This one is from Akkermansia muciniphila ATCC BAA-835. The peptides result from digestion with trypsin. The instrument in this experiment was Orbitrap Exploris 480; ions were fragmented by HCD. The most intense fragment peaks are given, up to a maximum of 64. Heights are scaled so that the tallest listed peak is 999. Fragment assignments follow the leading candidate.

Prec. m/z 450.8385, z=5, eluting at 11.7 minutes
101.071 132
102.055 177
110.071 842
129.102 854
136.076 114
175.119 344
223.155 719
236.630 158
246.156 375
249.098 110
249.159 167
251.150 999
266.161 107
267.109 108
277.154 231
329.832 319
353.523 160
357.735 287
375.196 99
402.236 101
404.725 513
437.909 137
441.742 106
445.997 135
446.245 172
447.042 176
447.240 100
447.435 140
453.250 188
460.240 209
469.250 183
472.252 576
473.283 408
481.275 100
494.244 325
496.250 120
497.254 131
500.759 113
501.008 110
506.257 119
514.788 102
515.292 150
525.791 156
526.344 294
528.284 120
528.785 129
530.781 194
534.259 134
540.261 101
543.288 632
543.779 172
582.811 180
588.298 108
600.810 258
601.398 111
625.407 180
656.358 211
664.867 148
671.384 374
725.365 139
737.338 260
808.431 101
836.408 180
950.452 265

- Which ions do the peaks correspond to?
  175.12 [y_1], 246.16 [y_2], 375.20 [y_3], 472.25 [y_4], 236.63 [y_4^2+], 543.29 [y_5], 671.38 [y_6], 404.73 [y_7^2+], 469.25 [y_8^2+], 525.79 [y_9^2+], 582.81 [y_10^2+], 460.24 [y_12^3+], 540.26 [y_14^3+], 251.15 [b_2], 494.24 [b_9^2+], 329.83 [b_9^3+], 543.78 [b_10^2+], 223.16 [a_2], 447.24 [p-H2O^5+], 447.44 [p-NH3^5+], 249.10 [int EH-H2O], 266.16 [int KH], 267.11 [int EH], 102.06 [imm E], 110.07 [imm H]

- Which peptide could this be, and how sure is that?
  #1 HLPGVKHCDVNIEHKAPEAR | confident, 99%